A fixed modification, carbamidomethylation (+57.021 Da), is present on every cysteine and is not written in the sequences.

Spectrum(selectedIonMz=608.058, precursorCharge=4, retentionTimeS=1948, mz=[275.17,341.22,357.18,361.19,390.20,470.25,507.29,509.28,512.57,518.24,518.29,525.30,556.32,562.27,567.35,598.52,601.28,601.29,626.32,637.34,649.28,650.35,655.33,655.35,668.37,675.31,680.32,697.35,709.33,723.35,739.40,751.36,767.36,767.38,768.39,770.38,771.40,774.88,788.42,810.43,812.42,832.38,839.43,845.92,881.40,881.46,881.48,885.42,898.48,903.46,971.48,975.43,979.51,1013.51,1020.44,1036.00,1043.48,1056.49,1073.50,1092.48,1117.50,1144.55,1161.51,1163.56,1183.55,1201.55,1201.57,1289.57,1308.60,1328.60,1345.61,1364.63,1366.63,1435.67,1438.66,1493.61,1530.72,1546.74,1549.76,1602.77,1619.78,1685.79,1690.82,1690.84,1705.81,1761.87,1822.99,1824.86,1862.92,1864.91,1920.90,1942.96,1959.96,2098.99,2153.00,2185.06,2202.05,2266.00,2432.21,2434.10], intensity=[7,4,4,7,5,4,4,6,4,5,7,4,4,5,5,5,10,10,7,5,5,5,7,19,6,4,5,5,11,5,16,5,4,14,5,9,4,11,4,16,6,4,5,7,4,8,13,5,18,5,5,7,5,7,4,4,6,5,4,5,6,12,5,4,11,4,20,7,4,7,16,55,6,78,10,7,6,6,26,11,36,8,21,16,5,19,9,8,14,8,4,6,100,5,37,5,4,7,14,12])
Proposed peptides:
1) IINEPTAAALAYGMDKN[Deamidated]HKDQK (firm, 99%)
Chemical formula: C105H169N29O35S | Calculated mass: 2428.2057 Da | Matched intensity: 57% | Cleavages seen: 18 of 21 | From protein: Chaperone protein DnaK (dnaK, A0A3M7LBM4) | Residues: 166-187 | Stretches of unproven order: I1-N3, Q21-K22
Ion assignments: 275.17 is y_2; 341.22 is b_3; 357.18 is internal INE; 390.20 is y_3; 470.25 is b_4; 518.29 is y_4; 601.29 is y_10++; 637.34 is y_5-H2O; 650.35 is b_6-H2O; 655.35 is y_5; 668.37 is b_6; 709.33 is y_12-H2O++; 739.40 is b_7; 770.38 is y_6; 774.88 is y_13++; 810.43 is b_8; 845.92 is y_15++; 881.46 is y_7-NH3; 881.48 is b_9; 898.48 is y_7; 971.48 is y_18-H2O++; 1013.51 is y_8; 1036.00 is y_19-H2O++; 1144.55 is y_9; 1183.55 is y_10-H2O; 1201.57 is y_10; 1364.63 is y_11; 1435.67 is y_12; 1530.72 is y_13-H2O; 1602.77 is y_14-NH3; 1619.78 is y_14; 1690.82 is y_15; 1761.87 is y_16; 1862.92 is y_17; 1942.96 is y_18-NH3; 1959.96 is y_18; 2185.06 is y_20-H2O

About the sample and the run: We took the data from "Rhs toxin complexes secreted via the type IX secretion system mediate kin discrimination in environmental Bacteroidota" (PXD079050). The sample under study is from Chryseobacterium nematophagum. Recorded for this sample: material: culture supernatant (secreted proteins); time: overnight culture; extract: TCA precipitation. Digestion: trypsin. Data acquired on timsTOF HT.